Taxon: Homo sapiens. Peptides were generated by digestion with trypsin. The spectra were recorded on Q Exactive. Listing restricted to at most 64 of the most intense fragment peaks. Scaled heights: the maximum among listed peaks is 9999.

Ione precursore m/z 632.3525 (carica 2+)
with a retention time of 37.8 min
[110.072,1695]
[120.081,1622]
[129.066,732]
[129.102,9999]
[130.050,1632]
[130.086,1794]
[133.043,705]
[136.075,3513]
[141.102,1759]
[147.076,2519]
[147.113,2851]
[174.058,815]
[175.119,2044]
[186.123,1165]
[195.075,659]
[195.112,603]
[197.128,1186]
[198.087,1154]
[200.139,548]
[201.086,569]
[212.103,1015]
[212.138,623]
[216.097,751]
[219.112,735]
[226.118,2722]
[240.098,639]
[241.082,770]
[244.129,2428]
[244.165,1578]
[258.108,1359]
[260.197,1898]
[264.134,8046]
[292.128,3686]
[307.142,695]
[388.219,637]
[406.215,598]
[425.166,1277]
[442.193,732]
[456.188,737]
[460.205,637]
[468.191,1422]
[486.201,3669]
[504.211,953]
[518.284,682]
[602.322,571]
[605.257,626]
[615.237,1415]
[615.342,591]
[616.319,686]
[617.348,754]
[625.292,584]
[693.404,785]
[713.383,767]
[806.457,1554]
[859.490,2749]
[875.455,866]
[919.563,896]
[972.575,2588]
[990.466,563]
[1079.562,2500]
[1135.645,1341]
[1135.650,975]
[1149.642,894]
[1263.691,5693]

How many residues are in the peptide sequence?
Its length is 10 residues.

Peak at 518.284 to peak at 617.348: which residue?
Gap of 99.064 observed, consistent with residue mass 99.068 for valine (V).

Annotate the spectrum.
y1 +K (147.113); y2 +L (260.197); y4 +EE (518.284); y5 +V (617.348); y7 +NK (859.490); y8 +I (972.575); y9 +Y (1135.645); b1 +(+57.02)-A (129.066); b2 +Y (292.128); b7 (875.455); y1-H2O (129.102); y1-NH3 (130.086); a2 (264.134); parent (1263.691); imm(Y) (136.075)

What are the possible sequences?
1) (+57.02)-AYINKVEELK | 85%

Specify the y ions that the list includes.
y1, y2, y4, y5, y7, y8 and y9.

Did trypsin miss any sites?
1 altogether: after K5.

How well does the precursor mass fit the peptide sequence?
Calculation gives m/z 632.3508, hence an error of +2.7 ppm.

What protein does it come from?
Acyl-CoA-binding protein (DBI, P07108), residues 73 to 82.